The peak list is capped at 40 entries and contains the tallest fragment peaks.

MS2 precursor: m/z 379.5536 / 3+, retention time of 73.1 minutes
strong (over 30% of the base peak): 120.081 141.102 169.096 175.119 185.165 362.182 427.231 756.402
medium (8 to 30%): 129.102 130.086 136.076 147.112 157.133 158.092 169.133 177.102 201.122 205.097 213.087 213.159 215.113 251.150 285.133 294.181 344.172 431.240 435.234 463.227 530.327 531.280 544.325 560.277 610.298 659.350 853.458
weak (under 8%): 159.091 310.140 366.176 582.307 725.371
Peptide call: VIAPPDLHFK [0.99]
PTMs: none
Formula: C55H85N13O13
Precursor error: -0.0 ppm
Intensity explained: 63%
Bonds covered: 8 of 9
From protein: Aminotransferase family protein (Rmet_2513, Q1LKD6)
Location: 248-257
Precursor neutral mass: 1135.639 Da
Cleavage: one end was not made by the enzyme
Order taken from the database: V1-I2
Annotated peaks: 147.112 (y1); 294.181 (y2); 431.240 (y3); 544.325 (y4); 659.350 (y5); 756.402 (y6); 853.458 (y7); 427.231 (y7^2); 213.159 (b2); 129.102 (y1-H2O); 130.086 (y1-NH3); 185.165 (a2); 141.102 (internal AP-CO); 169.096 (internal AP); 213.087 (internal PD); 251.150 (internal LH); 285.133 (internal HF); 310.140 (internal PPD); 366.176 (internal DLH); 463.227 (internal PDLH); 610.298 (internal PDLHF); 120.081 (F immonium)

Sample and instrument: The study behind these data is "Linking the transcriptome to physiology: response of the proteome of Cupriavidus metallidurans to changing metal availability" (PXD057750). Organism of origin: Cupriavidus metallidurans CH34. Sample details: medium: Tris-buffered mineral salt medium with sodium gluconate. Digested with trypsin. For these measurements the instrument was Orbitrap Exploris 480 and fragmentation was done by HCD.